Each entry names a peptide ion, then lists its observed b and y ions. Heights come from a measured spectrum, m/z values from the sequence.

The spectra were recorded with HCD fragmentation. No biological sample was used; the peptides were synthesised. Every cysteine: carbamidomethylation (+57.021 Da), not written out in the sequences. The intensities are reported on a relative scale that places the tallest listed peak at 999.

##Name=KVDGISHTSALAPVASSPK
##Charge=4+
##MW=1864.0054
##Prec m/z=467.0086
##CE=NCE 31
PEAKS
489.267 (999) "y5"; 489.272 (999) "y15 3+";
498.759 (823) "b10 2+"; 343.198 (744) "b3";
590.820 (557) "b12 2+"; 555.301 (529) "b11 2+";
244.166 (487) "y2"; 588.335 (451) "y6";
685.388 (379) "y7"; 463.241 (229) "b9 2+";
418.230 (199) "y4"; 331.198 (153) "y3";
147.113 (85) "y1"; 419.725 (81) "b8 2+";
996.511 (70) "b10"; 513.303 (40) "b5";
737.394 (39) "b7"; 369.201 (38) "b7 2+";
400.219 (33) "b4"; 838.442 (24) "b8";
639.346 (24) "b13 2+"; 228.171 (21) "b2";
600.335 (20) "b6"; 756.425 (19) "y8";
1180.632 (11) "b12"; 378.716 (10) "y8 2+";
512.279 (10) "b16 3+"; 245.137 (9) "y5 2+";
1109.595 (6) "b11"

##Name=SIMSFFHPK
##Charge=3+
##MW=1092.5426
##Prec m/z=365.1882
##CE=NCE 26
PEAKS
762.393 (999) "y6"; 244.166 (415) "y2";
675.361 (340) "y5"; 528.293 (285) "y4";
201.123 (219) "b2"; 381.224 (173) "y3";
447.221 (166) "y7 2+"; 381.700 (85) "y6 2+";
338.184 (80) "y5 2+"; 147.113 (75) "y1"

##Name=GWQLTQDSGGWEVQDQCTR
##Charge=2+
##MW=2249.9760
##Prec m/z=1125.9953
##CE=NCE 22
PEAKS
807.341 (999) "y6"; 1035.452 (833) "y8";
1537.634 (784) "y13"; 1004.445 (733) "y17 2+";
1335.575 (688) "y11"; 1422.607 (682) "y12";
372.167 (678) "b3"; 1766.740 (657) "y15";
679.283 (588) "y5"; 906.410 (569) "y7";
1665.692 (544) "y14"; 1444.649 (445) "b13";
586.298 (416) "b5"; 564.256 (401) "y4";
1278.553 (353) "y10"; 1221.532 (337) "y9";
485.251 (334) "b4"; 436.197 (317) "y3";
940.416 (272) "y16 2+"; 1345.581 (243) "b12";
1879.824 (238) "y16"; 1216.538 (214) "b11";
1572.708 (209) "b14"; 1030.459 (199) "b10";
829.384 (191) "b7"; 714.357 (189) "b6";
276.167 (188) "y2"; 175.119 (167) "y1";
916.416 (158) "b8"; 1687.735 (154) "b15";
883.874 (137) "y15 2+"; 1815.793 (114) "b16";
244.108 (104) "b2"; 973.437 (104) "b9";
1097.484 (89) "y18 2+"; 1975.824 (81) "b17"

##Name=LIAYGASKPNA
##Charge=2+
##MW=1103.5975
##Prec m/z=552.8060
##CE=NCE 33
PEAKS
227.175 (999) "b2"; 644.336 (502) "y7";
878.437 (502) "y9"; 298.213 (436) "b3";
301.151 (317) "y3"; 807.400 (251) "y8";
516.278 (128) "y5"; 429.246 (119) "y4";
587.315 (97) "y6"; 404.203 (71) "y8 2+";
204.098 (23) "y2"; 991.521 (23) "y10";
461.276 (10) "b4"; 496.264 (7) "y10 2+";
439.722 (6) "y9 2+"; 322.672 (3) "y7 2+"

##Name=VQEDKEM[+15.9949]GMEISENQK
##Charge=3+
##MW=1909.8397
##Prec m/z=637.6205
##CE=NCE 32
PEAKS
605.289 (999) "y5"; 228.134 (918) "b2";
842.364 (701) "y14 2+"; 718.373 (653) "y6";
847.416 (487) "y7"; 1035.478 (296) "y9";
389.214 (289) "y3"; 147.113 (265) "y1";
777.842 (223) "y13 2+"; 720.329 (214) "y12 2+";
906.393 (180) "y15 2+"; 518.257 (179) "y4";
467.203 (148) "b8 2+"; 933.398 (134) "b8";
275.171 (123) "y2"; 1182.513 (121) "y10";
978.456 (82) "y8"; 1064.439 (72) "b9";
1311.556 (72) "y11"; 1193.481 (60) "b10"

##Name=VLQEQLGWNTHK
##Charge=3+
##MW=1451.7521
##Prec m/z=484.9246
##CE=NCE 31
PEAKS
742.363 (999) "y6"; 147.113 (526) "y1";
677.349 (413) "y11 2+"; 855.447 (390) "y7";
213.160 (362) "b2"; 499.262 (354) "y4";
620.807 (318) "y10 2+"; 685.342 (275) "y5";
284.172 (205) "y2"; 1112.548 (200) "y9";
428.227 (173) "y7 2+"; 385.219 (161) "y3";
470.261 (161) "b4"; 371.685 (148) "y6 2+";
598.320 (138) "b5"; 983.506 (135) "y8";
341.218 (88) "b3"; 492.257 (85) "y8 2+";
343.174 (61) "y5 2+"

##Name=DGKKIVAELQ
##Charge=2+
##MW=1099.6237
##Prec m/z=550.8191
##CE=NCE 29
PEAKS
147.076 (999) "y1"; 954.562 (496) "b9";
260.160 (457) "y2"; 841.478 (369) "b8";
477.785 (318) "b9 2+"; 641.398 (188) "b6";
421.243 (123) "b8 2+"; 493.306 (113) "y9 2+";
712.435 (113) "b7"; 460.240 (74) "y4";
429.246 (50) "b4"; 559.309 (30) "y5";
800.488 (28) "y7"; 389.203 (26) "y3";
301.151 (25) "b3"; 672.393 (13) "y6";
464.795 (13) "y8 2+"; 356.721 (12) "b7 2+";
173.056 (8) "b2"; 985.604 (4) "y9"

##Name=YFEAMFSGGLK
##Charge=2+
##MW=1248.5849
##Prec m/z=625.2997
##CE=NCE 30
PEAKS
939.460 (999) "y9"; 810.418 (459) "y8";
739.381 (345) "y7"; 311.139 (345) "b2";
608.340 (307) "y6"; 1086.529 (223) "y10";
461.272 (156) "y5"; 147.113 (135) "y1";
440.182 (117) "b3"; 374.240 (66) "y4";
511.219 (37) "b4"; 260.197 (29) "y2"